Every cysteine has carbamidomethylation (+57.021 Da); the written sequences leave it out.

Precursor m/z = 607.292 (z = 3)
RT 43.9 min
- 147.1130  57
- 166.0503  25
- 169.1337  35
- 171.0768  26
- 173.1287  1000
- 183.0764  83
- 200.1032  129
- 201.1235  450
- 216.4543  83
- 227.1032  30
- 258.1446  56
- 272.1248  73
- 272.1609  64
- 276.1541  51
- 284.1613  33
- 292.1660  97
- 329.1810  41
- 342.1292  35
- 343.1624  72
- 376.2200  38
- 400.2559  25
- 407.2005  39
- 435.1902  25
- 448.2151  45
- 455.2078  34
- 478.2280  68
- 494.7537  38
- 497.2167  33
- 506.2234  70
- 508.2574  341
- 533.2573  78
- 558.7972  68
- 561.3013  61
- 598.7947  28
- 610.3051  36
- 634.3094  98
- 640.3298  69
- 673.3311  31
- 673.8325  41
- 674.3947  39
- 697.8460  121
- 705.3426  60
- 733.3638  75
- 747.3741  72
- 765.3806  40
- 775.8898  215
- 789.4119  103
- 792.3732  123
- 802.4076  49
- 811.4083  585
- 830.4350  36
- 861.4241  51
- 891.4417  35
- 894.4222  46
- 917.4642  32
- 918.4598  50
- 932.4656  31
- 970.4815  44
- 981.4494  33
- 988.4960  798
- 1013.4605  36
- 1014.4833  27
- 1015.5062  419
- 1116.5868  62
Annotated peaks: [(147.1130, "y1"), (376.2200, "y3"), (765.3806, "y6"), (894.4222, "y7"), (981.4494, "y8"), (497.2167, "b4"), (610.3051, "b5"), (258.1446, "y2-NH3"), (747.3741, "y6-H2O"), (455.2078, "b8-NH3^2")]
Rank 1: IMHDIQTSEEM(+15.99)LTQK
Match confidence: 0.90
Other possibilities: nothing close
Modifications: oxidation on M11
Formula: C75H126N20O28S2
Intensity explained: 6%
Backbone bonds with an ion: 7 of 14
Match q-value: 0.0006
Measured neutral mass: 1818.854 Da
Residues the ladder does not order: I1-D4, Q6-T7, E10-L12, T13-Q14
Probably mixed in: SLAGVDYKPVSATGAEEK, 3+, precursor 607.98. Ions: b2 201.1235, b3 272.1609, y2 276.1541, b4 329.1810, y5 533.2573, y7 705.3426, y8 792.3732, y9 891.4417, y10 988.4960, y11 1116.5868

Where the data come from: Material from Bos taurus was analysed. Sample details: material: testes parenchyma. The proteins had been digested by trypsin. The mass spectrometer used was Q Exactive, with HCD as the fragmentation method.